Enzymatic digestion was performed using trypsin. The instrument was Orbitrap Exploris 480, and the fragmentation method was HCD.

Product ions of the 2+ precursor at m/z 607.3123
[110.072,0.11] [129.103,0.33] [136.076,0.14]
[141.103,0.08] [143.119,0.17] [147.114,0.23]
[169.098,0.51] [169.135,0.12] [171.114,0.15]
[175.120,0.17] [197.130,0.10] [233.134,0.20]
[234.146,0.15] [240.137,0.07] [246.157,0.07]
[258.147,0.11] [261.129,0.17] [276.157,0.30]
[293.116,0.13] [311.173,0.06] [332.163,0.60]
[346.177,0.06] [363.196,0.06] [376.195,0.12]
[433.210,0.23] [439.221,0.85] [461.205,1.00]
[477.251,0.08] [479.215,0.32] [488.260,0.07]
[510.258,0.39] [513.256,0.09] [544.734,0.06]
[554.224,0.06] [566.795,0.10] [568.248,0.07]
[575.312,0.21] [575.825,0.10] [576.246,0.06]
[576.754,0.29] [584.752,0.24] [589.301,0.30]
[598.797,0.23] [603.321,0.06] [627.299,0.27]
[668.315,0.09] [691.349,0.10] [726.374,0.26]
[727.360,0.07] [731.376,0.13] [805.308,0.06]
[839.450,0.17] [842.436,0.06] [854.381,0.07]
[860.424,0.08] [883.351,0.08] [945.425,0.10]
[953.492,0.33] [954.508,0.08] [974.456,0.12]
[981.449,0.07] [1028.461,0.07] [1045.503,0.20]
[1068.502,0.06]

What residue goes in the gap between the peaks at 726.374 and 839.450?
Gap of 113.076 observed, consistent with residue mass 113.084 for leucine or isoleucine (L/I).

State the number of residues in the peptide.
It contains 11 residues.

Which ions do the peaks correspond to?
110.07 imm. H | 175.12 y1 | 197.13 b2-CH4SO | 233.13 a2 | 261.13 b2 | 311.17 b3-CH4SO | 376.20 y4 | 439.22 b8-H2O++ | 477.25 y9++ | 488.26 b4 | 513.26 y5 | 575.31 prec-CH4SO++ | 598.80 prec-NH3++ | 627.30 y6 | 726.37 y7 | 839.45 y8 | 953.49 y9

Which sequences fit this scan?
{"M(+15.99)LNLVNHGSGR": 0.99}

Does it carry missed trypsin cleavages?
No site was missed.

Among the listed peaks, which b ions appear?
b2 and b4.

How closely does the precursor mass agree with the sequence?
We calculate m/z 607.3089, so the error is +5.5 ppm.

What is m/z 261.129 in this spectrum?
That peak, m/z 261.129, is b2: the first 2 residues (ML), charge 1+.